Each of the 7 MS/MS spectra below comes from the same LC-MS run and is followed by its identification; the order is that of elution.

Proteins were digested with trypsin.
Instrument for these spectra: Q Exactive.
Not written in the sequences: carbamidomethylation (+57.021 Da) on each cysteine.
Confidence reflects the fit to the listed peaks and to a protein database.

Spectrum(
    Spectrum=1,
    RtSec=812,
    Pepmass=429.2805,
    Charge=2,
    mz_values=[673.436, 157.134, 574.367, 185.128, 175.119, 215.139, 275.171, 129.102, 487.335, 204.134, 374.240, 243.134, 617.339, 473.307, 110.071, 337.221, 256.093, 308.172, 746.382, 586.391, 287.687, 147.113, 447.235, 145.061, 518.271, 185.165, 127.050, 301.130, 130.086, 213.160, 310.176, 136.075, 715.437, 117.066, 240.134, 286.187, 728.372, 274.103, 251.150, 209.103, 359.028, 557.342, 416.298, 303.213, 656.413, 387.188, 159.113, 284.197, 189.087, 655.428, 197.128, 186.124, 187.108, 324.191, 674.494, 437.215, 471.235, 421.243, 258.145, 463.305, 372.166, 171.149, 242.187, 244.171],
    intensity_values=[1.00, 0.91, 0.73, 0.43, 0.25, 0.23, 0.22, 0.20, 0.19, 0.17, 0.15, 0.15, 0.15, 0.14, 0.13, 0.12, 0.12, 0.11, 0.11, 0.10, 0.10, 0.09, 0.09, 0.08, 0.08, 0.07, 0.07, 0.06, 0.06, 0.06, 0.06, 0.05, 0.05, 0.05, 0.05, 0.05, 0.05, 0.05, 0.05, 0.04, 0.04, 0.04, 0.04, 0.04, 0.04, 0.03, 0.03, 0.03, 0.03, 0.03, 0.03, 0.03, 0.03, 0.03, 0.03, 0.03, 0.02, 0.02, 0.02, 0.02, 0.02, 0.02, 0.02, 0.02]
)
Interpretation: AIVSALKR, very strong, 99%
Theoretical neutral mass: 856.5494 Da
Peak identities: 175.119: y1; 303.213: y2; 416.298: y3; 487.335: y4; 244.171: y4++; 574.367: y5; 287.687: y5++; 673.436: y6; 337.221: y6++; 185.128: b2; 284.197: b3; 286.187: y2-NH3; 557.342: y5-NH3; 655.428: y6-H2O; 656.413: y6-NH3; 157.134: a2; 159.113: internal VS-CO; 185.165: internal IV-CO; 187.108: internal VS; 213.160: internal IV; 240.134: internal VSA-H2O; 242.187: internal LK; 258.145: internal VSA
Probable co-eluting peptide: GSELVVAGK, 2+, precursor 430.25. Ions: 145.061: b2; 147.113: y1; 204.134: y2; 274.103: b3; 275.171: y3; 374.240: y4; 387.188: b4; 473.307: y5; 586.391: y6; 715.437: y7

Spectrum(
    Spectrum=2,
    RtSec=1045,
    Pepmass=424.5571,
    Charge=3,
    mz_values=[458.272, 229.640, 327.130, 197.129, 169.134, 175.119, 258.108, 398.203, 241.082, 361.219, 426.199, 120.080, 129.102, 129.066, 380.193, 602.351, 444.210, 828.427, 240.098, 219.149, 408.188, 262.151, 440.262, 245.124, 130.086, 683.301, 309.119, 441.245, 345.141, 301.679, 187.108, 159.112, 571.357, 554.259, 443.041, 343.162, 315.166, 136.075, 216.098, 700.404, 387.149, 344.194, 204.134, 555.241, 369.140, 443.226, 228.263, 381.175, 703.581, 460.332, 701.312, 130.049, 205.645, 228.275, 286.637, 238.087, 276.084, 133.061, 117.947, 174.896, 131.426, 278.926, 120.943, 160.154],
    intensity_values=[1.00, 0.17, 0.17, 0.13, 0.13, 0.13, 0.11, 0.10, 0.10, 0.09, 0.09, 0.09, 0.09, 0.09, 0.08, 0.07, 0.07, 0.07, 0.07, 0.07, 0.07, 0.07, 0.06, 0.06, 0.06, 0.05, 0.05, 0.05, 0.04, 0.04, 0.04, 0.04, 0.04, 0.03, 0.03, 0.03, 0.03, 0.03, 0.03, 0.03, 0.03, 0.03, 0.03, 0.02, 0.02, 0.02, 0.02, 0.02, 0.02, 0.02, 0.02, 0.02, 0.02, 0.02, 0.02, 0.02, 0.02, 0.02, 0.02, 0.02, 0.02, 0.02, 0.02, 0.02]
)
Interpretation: EQSVQEIPVSR, very strong, 99%
Theoretical neutral mass: 1270.6517 Da
Peak identities: 175.119: y1; 262.151: y2; 361.219: y3; 458.272: y4; 229.640: y4++; 571.357: y5; 700.404: y6; 258.108: b2; 345.141: b3; 444.210: b4; 701.312: b6; 245.124: y2-NH3; 344.194: y3-NH3; 440.262: y4-H2O; 441.245: y4-NH3; 240.098: b2-H2O; 241.082: b2-NH3; 327.130: b3-H2O; 426.199: b4-H2O; 554.259: b5-H2O; 555.241: b5-NH3; 683.301: b6-H2O; 159.112: internal SV-CO; 169.134: internal PV-CO; 187.108: internal SV; 197.129: internal PV; 216.098: internal QS; 315.166: internal QSV; 443.226: internal QSVQ

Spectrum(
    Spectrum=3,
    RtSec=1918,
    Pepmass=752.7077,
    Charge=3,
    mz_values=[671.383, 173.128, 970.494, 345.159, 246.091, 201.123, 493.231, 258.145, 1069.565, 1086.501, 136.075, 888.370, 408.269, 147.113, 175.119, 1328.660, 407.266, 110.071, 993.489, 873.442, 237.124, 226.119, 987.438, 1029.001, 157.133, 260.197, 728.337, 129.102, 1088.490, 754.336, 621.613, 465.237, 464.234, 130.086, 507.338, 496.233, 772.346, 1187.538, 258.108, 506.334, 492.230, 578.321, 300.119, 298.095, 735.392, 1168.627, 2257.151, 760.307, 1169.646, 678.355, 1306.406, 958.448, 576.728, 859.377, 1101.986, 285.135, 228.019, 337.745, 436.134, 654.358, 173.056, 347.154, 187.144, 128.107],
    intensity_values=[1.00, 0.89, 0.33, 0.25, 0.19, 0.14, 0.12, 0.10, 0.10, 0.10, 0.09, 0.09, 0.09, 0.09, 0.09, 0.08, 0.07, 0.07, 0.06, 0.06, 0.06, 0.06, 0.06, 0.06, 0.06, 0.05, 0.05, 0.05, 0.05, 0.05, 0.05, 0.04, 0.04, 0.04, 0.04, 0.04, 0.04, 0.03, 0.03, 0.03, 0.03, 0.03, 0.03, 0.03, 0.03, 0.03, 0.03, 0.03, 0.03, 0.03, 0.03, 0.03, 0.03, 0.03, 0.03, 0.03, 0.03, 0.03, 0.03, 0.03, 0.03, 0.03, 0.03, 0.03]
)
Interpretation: SIGASVEFHCVVPSDPGTQLR, strong, 90%
Theoretical neutral mass: 2255.1005 Da
Peak identities: 175.119: y1; 671.383: y6; 873.442: y8; 970.494: y9; 1069.565: y10; 1168.627: y11; 1328.660: y12; 201.123: b2; 258.145: b3; 1088.490: b10; 654.358: y6-NH3; 173.128: a2; 285.135: internal FH; 298.095: internal HC; 300.119: internal PSD; 496.233: internal HCVV; 110.071: H immonium

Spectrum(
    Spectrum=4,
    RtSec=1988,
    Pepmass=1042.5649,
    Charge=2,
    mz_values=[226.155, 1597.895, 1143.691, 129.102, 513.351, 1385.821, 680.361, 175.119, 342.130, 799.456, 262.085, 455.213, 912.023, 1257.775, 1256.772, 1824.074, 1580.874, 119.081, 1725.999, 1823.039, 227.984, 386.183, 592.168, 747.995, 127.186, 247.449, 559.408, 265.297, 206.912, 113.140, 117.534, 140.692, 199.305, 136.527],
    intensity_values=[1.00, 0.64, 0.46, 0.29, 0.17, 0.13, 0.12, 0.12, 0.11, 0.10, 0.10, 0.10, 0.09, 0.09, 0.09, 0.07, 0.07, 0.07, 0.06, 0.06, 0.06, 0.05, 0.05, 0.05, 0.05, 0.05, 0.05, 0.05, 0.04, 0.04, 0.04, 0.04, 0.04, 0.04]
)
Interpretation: TCPKPDELPFSTVVPLKR, strong, 90%
Theoretical neutral mass: 2083.1136 Da
Peak identities: 175.119: y1; 513.351: y4; 1143.691: y10; 1256.772: y11; 1385.821: y12; 1597.895: y14; 799.456: y14++; 1725.999: y15; 1823.039: y16; 912.023: y16++; 262.085: b2; 1580.874: y14-NH3; 226.155: internal PK; 342.130: internal PDE; 386.183: internal CPK; 455.213: internal PDEL; 680.361: internal PKPDEL; 1257.775: y11 isotope

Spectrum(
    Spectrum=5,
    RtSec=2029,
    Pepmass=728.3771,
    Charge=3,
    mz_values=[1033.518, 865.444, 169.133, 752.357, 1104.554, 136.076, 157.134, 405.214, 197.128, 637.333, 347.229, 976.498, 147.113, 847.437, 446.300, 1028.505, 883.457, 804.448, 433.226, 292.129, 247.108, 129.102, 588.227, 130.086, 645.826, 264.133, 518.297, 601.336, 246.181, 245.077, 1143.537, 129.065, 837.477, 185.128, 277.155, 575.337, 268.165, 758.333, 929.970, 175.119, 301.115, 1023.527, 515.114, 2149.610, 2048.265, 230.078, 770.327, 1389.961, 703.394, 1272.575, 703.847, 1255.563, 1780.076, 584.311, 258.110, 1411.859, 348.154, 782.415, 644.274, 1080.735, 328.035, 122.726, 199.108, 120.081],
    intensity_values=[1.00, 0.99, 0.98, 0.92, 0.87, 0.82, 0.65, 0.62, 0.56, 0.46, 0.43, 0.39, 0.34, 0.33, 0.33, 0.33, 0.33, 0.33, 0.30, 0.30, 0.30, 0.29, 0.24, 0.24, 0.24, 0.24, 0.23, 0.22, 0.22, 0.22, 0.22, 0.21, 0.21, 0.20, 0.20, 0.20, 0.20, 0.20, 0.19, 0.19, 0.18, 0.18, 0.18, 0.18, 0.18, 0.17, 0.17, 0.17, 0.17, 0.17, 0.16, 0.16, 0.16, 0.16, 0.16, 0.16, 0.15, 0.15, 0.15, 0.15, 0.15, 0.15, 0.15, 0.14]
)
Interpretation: QYLITYTPVAGGDTQEVTVK, very strong, 99%
Theoretical neutral mass: 2182.1158 Da
Peak identities: 147.113: y1; 246.181: y2; 347.229: y3; 446.300: y4; 575.337: y5; 703.394: y6; 804.448: y7; 976.498: y9; 1033.518: y10; 1104.554: y11; 292.129: b2; 405.214: b3; 518.297: b4; 782.415: b6; 883.457: b7; 129.102: y1-H2O; 130.086: y1-NH3; 601.336: b5-H2O; 865.444: b7-H2O; 264.133: a2; 129.065: internal AG; 169.133: internal PV-CO; 197.128: internal PV; 199.108: internal TP; 230.078: internal GGD; 258.110: internal QE; 268.165: internal PVA; 277.155: internal YL; 301.115: internal AGGD; 136.076: Y immonium

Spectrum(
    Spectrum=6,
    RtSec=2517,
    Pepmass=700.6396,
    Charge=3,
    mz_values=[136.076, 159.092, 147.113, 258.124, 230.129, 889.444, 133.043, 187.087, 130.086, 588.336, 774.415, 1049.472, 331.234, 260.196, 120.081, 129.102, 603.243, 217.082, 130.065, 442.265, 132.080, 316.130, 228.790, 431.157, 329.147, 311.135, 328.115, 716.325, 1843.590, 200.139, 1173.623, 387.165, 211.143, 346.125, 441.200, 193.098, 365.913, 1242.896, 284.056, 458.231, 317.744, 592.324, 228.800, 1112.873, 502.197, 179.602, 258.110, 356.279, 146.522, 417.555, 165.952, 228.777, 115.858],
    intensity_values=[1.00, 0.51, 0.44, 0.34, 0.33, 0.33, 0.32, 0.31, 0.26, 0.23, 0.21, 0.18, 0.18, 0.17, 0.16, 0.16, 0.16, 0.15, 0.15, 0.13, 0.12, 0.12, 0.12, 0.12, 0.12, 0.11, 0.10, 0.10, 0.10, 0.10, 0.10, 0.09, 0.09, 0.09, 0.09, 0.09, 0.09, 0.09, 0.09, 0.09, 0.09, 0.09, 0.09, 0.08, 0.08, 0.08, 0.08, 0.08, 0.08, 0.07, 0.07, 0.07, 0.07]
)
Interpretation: AWEDTLDGYCDWEQAIK, very strong, 99%
Theoretical neutral mass: 2098.8942 Da
Peak identities: 147.113: y1; 260.196: y2; 331.234: y3; 588.336: y5; 774.415: y6; 889.444: y7; 1049.472: y8; 258.124: b2; 387.165: b3; 502.197: b4; 603.243: b5; 716.325: b6; 129.102: y1-H2O; 130.086: y1-NH3; 442.265: y4-NH3; 230.129: a2; 217.082: internal DT; 258.110: internal EQ; 311.135: internal EQA-H2O; 316.130: internal WE; 328.115: internal EDT-H2O; 329.147: internal EQA; 346.125: internal EDT; 431.157: internal WED; 133.043: C(cam) immonium; 136.076: Y immonium; 159.092: W immonium

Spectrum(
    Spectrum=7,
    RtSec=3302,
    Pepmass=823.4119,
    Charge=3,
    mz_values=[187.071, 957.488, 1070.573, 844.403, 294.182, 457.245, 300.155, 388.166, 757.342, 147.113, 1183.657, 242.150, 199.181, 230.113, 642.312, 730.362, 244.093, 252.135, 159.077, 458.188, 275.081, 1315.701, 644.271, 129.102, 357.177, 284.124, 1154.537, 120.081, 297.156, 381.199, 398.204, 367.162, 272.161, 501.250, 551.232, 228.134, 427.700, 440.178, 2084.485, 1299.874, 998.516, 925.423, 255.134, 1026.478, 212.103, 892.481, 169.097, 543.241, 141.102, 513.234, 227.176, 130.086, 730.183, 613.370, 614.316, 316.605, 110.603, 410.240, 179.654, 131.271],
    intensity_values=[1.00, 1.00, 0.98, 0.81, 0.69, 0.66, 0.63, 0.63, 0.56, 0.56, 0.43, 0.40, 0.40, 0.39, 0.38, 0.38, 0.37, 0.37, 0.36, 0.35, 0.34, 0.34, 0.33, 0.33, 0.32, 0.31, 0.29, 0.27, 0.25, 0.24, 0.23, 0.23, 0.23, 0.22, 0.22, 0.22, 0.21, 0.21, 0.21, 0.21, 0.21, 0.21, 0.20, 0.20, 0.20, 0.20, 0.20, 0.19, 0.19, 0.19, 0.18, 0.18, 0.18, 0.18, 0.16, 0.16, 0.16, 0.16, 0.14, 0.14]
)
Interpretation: DALQDVDPATQMLLLNCLYFK, very strong, 99%
Theoretical neutral mass: 2467.2127 Da
Peak identities: 147.113: y1; 294.182: y2; 457.245: y3; 730.362: y5; 844.403: y6; 957.488: y7; 1070.573: y8; 1183.657: y9; 187.071: b2; 300.155: b3; 543.241: b5; 642.312: b6; 757.342: b7; 925.423: b9; 1026.478: b10; 1154.537: b11; 129.102: y1-H2O; 130.086: y1-NH3; 159.077: a2; 272.161: a3; 614.316: a6; 141.102: internal PA-CO; 169.097: internal PA; 199.181: internal LL-CO; 212.103: internal TQ-H2O; 227.176: internal LL; 228.134: internal LN; 230.113: internal TQ; 242.150: internal LQ; 244.093: internal QD; 275.081: internal NC; 284.124: internal DPA; 357.177: internal LQD; 388.166: internal LNC; 398.204: internal PATQ; 458.188: internal QDVD; 501.250: internal LLNC; 551.232: internal NCLY; 120.081: F immonium